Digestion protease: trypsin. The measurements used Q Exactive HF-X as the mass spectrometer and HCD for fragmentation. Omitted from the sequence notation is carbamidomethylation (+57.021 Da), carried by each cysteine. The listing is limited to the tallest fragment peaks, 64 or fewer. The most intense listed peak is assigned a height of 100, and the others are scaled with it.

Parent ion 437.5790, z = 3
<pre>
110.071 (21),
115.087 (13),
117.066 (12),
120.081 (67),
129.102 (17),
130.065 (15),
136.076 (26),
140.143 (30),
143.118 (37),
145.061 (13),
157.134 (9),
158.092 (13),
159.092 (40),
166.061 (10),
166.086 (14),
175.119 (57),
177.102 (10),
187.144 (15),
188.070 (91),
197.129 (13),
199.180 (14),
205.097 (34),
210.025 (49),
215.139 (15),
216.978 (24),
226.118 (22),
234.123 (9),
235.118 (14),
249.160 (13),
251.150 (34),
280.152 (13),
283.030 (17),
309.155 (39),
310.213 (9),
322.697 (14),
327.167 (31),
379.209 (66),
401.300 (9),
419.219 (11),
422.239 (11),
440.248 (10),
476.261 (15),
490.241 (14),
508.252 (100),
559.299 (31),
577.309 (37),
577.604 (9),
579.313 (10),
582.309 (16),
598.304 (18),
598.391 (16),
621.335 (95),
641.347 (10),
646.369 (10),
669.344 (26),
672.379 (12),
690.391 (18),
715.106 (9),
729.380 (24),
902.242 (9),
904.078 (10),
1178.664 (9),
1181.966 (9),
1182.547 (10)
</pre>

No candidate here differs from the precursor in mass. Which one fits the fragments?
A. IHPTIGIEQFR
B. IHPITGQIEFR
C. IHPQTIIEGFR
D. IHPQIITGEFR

C, i.e. IHPQTIIEGFR.

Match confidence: high, 99%
Assigned peaks:
* 508.252 = y4
* 621.335 = y5
* 120.081 = imm(F)
* 379.209 = y3
* 175.119 = y1
* 309.155 = int. PQT-H2O
* 577.309 = b5
* 251.150 = b2
* 327.167 = int. PQT
* 559.299 = b5-H2O
* 110.071 = imm(H)
* 690.391 = b6
* 476.261 = b4
* 490.241 = y4-H2O
* 158.092 = y1-NH3
* 280.152 = b5-H2O 2+
* 672.379 = b6-H2O
* 440.248 = int. PQTI